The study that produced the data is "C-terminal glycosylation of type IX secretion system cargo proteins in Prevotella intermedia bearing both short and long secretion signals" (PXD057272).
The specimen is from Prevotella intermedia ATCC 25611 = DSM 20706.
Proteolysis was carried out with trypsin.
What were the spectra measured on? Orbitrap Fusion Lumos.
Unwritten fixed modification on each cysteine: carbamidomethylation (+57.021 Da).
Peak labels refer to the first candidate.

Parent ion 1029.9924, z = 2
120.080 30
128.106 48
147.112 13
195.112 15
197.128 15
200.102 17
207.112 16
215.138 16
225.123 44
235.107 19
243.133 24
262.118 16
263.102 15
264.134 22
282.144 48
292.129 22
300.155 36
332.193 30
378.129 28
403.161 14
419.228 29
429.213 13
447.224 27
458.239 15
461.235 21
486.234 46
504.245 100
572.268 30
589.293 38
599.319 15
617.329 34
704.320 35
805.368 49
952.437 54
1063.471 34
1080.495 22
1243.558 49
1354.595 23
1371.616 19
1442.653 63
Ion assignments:
120.080,imm(F)
128.106,a1
147.112,y1
200.102,internal AQ
215.138,a2
225.123,b2-H2O
243.133,b2
262.118,internal GFG
264.134,internal QY-CO
282.144,b3-H2O
292.129,internal QY
300.155,b3
332.193,y3
419.228,a4
429.213,b4-H2O
447.224,b4
461.235,y4
486.234,b5-H2O
504.245,b5
572.268,y5-NH3
589.293,y5
599.319,b6-H2O
617.329,b6
704.320,y6
805.368,y7
952.437,y8
1063.471,y9-NH3
1080.495,y9
1243.558,y10
1354.595,y11-NH3
1371.616,y11
1442.653,y12
Top candidate: [Acetyl]-LSGFGIAQYQFTDQENAK
Probability: 0.75
Also possible: something else (0.25)
Measured neutral mass: 2057.970 Da